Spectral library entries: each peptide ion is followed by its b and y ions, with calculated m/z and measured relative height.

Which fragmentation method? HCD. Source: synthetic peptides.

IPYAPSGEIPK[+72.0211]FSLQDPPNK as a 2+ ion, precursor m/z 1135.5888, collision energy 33
mz=147.113 int=2 "y1", mz=211.144 int=12 "b2", mz=261.156 int=3 "y2"
mz=358.208 int=12 "y3", mz=374.207 int=13 "b3", mz=445.245 int=29 "b4"
mz=455.261 int=100 "y4", mz=570.288 int=4 "y5", mz=629.329 int=2 "b6"
mz=671.854 int=2 "y11 2+", mz=815.393 int=13 "b8", mz=898.463 int=6 "y8"
mz=928.477 int=9 "b9", mz=1045.531 int=6 "y9", mz=1342.700 int=30 "y11"
mz=1455.784 int=4 "y12", mz=1825.933 int=6 "y16"

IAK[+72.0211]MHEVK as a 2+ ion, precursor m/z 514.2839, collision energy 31
mz=147.113 int=100 "y1", mz=185.128 int=100 "b2", mz=246.181 int=50 "y2"
mz=375.224 int=11 "y3", mz=385.245 int=42 "b3", mz=422.223 int=8 "y6 2+"
mz=441.231 int=34 "b7 2+", mz=457.742 int=15 "y7 2+", mz=512.283 int=16 "y4"
mz=643.323 int=33 "y5", mz=653.344 int=13 "b5", mz=782.387 int=12 "b6"
mz=843.439 int=30 "y6", mz=881.455 int=57 "b7", mz=914.476 int=20 "y7"

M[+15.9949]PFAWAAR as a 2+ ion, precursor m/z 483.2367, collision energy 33
mz=175.119 int=49 "y1", mz=245.095 int=13 "b2", mz=246.156 int=12 "y2"
mz=317.193 int=33 "y3", mz=392.164 int=10 "b3", mz=409.719 int=15 "y7 2+"
mz=503.272 int=55 "y4", mz=574.310 int=100 "y5", mz=721.378 int=54 "y6"
mz=818.431 int=49 "y7"

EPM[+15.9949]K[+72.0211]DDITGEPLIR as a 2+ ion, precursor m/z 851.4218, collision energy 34
mz=175.119 int=45 "y1", mz=227.103 int=3 "b2", mz=288.203 int=15 "y2"
mz=401.287 int=2 "y3", mz=498.340 int=100 "y4", mz=627.382 int=7 "y5"
mz=664.856 int=6 "y11 2+", mz=684.404 int=50 "y6", mz=738.374 int=3 "y12 2+"
mz=785.452 int=99 "y7", mz=786.901 int=7 "y13 2+", mz=898.536 int=44 "y8"
mz=1013.563 int=53 "y9", mz=1128.589 int=77 "y10", mz=1328.706 int=31 "y11"
mz=1475.741 int=3 "y12"

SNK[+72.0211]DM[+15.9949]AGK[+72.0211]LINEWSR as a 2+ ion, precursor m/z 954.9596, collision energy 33
mz=175.119 int=44 "y1", mz=202.082 int=10 "b2", mz=262.151 int=33 "y2"
mz=402.198 int=41 "b3", mz=448.230 int=38 "y3", mz=517.225 int=24 "b4"
mz=577.273 int=25 "y4", mz=664.261 int=9 "b5", mz=691.316 int=91 "y5"
mz=792.319 int=7 "b7", mz=804.400 int=65 "y6", mz=917.484 int=85 "y7"
mz=1117.600 int=30 "y8", mz=1174.621 int=100 "y9", mz=1245.659 int=67 "y10"
mz=1392.694 int=14 "y11", mz=1507.721 int=26 "y12"

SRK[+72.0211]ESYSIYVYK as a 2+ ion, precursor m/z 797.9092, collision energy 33
mz=147.113 int=51 "y1", mz=244.140 int=5 "b2", mz=310.176 int=100 "y2"
mz=409.245 int=22 "y3", mz=444.257 int=3 "b3", mz=455.717 int=11 "b7 2+"
mz=512.259 int=12 "b8 2+", mz=572.308 int=17 "y4", mz=573.299 int=9 "b4"
mz=593.791 int=7 "b9 2+", mz=660.331 int=4 "b5", mz=685.392 int=3 "y5"
mz=772.424 int=3 "y6", mz=823.394 int=10 "b6", mz=910.427 int=39 "b7"
mz=1022.519 int=21 "y8", mz=1023.511 int=96 "b8", mz=1151.562 int=3 "y9"
mz=1186.574 int=94 "b9", mz=1285.642 int=67 "b10", mz=1351.678 int=3 "y10"
mz=1448.706 int=19 "b11"

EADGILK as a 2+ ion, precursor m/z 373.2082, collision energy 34
mz=147.113 int=89 "y1", mz=201.087 int=22 "b2", mz=260.197 int=100 "y2"
mz=316.114 int=29 "b3", mz=373.135 int=73 "b4", mz=486.219 int=12 "b5"

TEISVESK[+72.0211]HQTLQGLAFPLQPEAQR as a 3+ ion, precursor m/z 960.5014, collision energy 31
mz=175.119 int=7 "y1", mz=231.098 int=36 "b2", mz=252.132 int=1 "y4 2+"
mz=300.659 int=1 "y5 2+", mz=303.178 int=2 "y2", mz=344.182 int=9 "b3"
mz=364.688 int=1 "y6 2+", mz=374.215 int=8 "y3", mz=431.214 int=5 "b4"
mz=469.756 int=17 "y8 2+", mz=503.257 int=1 "y4", mz=530.282 int=1 "b5"
mz=543.291 int=11 "y9 2+", mz=600.310 int=48 "y5", mz=606.299 int=1 "b10 2+"
mz=656.823 int=4 "b11 2+", mz=659.325 int=2 "b6", mz=713.365 int=5 "b12 2+"
mz=727.891 int=1 "y13 2+", mz=728.369 int=12 "y6", mz=777.394 int=4 "b13 2+"
mz=805.905 int=23 "b14 2+", mz=841.453 int=10 "y7", mz=862.447 int=2 "b15 2+"
mz=897.965 int=1 "b16 2+", mz=898.986 int=1 "y16 2+", mz=938.505 int=100 "y8"
mz=946.473 int=1 "b8", mz=967.516 int=2 "y17 2+", mz=971.499 int=1 "b17 2+"
mz=1067.574 int=2 "y18 2+", mz=1083.532 int=4 "b9", mz=1085.574 int=31 "y9"
mz=1140.597 int=1 "b20 2+", mz=1156.611 int=26 "y10", mz=1211.590 int=4 "b10"
mz=1225.145 int=1 "y21 2+", mz=1268.661 int=4 "y22 2+", mz=1269.695 int=3 "y11"
mz=1312.638 int=5 "b11", mz=1325.203 int=1 "y23 2+", mz=1326.716 int=10 "y12"
mz=1389.725 int=1 "y24 2+", mz=1425.722 int=4 "b12", mz=1454.775 int=3 "y13"
mz=1553.781 int=2 "b13", mz=1567.859 int=1 "y14", mz=1610.802 int=2 "b14"
mz=1668.907 int=1 "y15", mz=1794.923 int=2 "b16", mz=1934.024 int=1 "y17"
mz=1941.992 int=2 "b17"